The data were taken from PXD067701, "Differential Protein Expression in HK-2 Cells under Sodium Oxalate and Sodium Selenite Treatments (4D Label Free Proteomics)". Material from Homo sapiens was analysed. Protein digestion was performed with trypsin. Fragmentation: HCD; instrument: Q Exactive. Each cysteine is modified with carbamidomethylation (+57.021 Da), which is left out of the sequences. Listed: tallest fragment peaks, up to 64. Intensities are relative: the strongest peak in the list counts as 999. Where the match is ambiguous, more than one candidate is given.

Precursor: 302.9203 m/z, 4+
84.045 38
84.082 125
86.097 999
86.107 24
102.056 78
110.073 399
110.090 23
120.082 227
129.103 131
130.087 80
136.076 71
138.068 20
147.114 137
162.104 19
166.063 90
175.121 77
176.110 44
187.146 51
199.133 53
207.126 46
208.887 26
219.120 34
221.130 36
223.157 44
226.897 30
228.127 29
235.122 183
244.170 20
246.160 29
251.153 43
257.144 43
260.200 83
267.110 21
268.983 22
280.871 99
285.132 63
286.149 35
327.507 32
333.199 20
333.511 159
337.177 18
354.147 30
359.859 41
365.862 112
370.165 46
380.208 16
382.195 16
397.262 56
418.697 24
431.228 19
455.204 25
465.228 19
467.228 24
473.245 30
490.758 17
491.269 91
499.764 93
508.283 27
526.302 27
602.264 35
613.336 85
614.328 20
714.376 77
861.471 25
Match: LPHFTSEHIK (prob. 99%)
Calculated mass: 1207.6350 Da
Precursor error: +14.1 ppm
Explained intensity: 72%
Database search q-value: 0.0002
Taxon: Homo sapiens
Termini: one end was not made by the enzyme
Residues whose order the peaks leave open: none
Labelled peaks:
86.097	L/I immonium
110.073	H immonium
120.082	F immonium
235.122	int. PH
333.511	y8 3+
147.114	y1
129.103	y1-H2O
84.082	K-NH3 immonium
365.862	y9 3+
499.764	y8 2+
613.336	y5
260.200	y2
130.087	y1-NH3
102.056	E immonium
714.376	y6
397.262	y3
199.133	y3 2+
207.126	int. PH-CO
223.157	int. HI-CO
251.153	int. HI
84.045	E-H2O immonium
354.147	int. SEH
508.283	y4-H2O
526.302	y4
861.471	y7
467.228	int. SEHI
267.110	int. EH
431.228	y7 2+
490.758	y8-H2O 2+